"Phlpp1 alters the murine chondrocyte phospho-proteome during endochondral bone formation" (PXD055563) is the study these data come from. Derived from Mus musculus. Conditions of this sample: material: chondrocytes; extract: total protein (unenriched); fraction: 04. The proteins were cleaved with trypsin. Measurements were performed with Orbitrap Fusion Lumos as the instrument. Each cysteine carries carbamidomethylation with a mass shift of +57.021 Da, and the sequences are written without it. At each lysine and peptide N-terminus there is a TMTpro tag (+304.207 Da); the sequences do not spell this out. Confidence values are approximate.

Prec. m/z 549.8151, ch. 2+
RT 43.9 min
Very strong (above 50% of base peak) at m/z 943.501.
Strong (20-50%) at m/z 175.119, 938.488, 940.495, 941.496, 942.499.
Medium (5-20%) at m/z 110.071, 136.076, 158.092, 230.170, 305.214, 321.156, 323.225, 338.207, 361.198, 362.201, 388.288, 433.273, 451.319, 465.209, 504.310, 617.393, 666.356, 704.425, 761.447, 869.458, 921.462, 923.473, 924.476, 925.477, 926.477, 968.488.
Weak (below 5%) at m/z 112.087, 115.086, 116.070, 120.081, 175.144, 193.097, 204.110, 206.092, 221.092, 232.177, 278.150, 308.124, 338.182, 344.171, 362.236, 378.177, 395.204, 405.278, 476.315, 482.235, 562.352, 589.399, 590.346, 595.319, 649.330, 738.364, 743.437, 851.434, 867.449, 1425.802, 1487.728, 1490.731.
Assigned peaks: 175.119 -> y1 +R, 338.182 -> y2 +Y, 395.204 -> y3 +G, 482.235 -> y4 +S, 595.319 -> y5 +L, 666.356 -> y6 +A, 433.273 -> b1 +Q, 504.310 -> b2 +A, 617.393 -> b3 +L, 704.425 -> b4 +S, 761.447 -> b5 +G, 158.092 -> y1-NH3, 321.156 -> y2-NH3, 378.177 -> y3-NH3, 465.209 -> y4-NH3, 649.330 -> y6-NH3, 743.437 -> b5-H2O, 405.278 -> a1, 476.315 -> a2, 589.399 -> a3, 308.124 -> internal SGY, 112.087 -> Imm-R-NH3, 136.076 -> Imm-Y, 305.214 -> cleaved tag
Possible identities:
1. QALSGYR	0.99
Modified residues: only the fixed ones | Theoretical neutral mass: 1097.6154 Da | Error: +0.2 ppm | Intensity explained: 29% | Backbone bonds with an ion: 6 of 6 | Residues whose order the peaks leave open: none